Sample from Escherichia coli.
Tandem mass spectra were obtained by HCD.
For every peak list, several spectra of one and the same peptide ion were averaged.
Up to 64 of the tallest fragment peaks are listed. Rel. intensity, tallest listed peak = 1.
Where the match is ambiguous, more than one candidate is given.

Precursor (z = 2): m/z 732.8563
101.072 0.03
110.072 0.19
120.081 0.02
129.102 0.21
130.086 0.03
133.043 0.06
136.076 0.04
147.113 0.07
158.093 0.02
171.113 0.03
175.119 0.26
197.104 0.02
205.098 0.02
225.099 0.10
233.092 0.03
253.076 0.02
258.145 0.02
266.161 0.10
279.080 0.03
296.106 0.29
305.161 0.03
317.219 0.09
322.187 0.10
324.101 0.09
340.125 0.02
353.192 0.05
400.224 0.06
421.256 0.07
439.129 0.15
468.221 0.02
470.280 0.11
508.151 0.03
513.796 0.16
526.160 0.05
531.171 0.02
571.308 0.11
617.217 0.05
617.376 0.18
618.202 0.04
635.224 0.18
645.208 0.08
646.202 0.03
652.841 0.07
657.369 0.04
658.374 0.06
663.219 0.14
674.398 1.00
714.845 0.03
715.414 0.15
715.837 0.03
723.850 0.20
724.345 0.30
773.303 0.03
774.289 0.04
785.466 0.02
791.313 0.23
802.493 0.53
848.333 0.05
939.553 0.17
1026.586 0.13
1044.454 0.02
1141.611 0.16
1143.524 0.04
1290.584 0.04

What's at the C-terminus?
Arginine (R).

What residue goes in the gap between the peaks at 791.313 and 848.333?
Gap: 57.020 | Match: glycine (G) | Residue mass: 57.021

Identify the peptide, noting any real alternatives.
C[Carbamidomethyl]YDSHKGPVVFR (99%)

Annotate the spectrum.
imm H at 110.072; imm F at 120.081; a1 at 133.043; imm Y at 136.076; y1-NH3 at 158.093; y1 at 175.119; int SH-CO at 197.104; int SH at 225.099; int HK at 266.161; a2 at 296.106; y2-NH3 at 305.161; y2 at 322.187; b2 at 324.101; int DSH at 340.125; int SHK at 353.192; y3 at 421.256; b3 at 439.129; int DSHK at 468.221; y8++ at 470.280; b4-H2O at 508.151; y9++ at 513.796; b4 at 526.160; y10++ at 571.308; y5 at 617.376; a5 at 635.224; b5-H2O at 645.208; b5-H2O isotope at 646.202; y11++ at 652.841; y6-NH3 at 657.369; b5 at 663.219; y6 at 674.398; precursor-H2O++ at 723.850; precursor-NH3++ at 724.345; b6-H2O at 773.303; b6-NH3 at 774.289; y7-NH3 at 785.466; b6 at 791.313; y7 at 802.493; b7 at 848.333; y8 at 939.553; y9 at 1026.586; b9 at 1044.454; y10 at 1141.611; b10 at 1143.524; b11 at 1290.584

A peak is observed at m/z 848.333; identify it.
The peak at m/z 848.333 is assigned to b7, which represents the first 7 residues (CYDSHKG), charge 1+.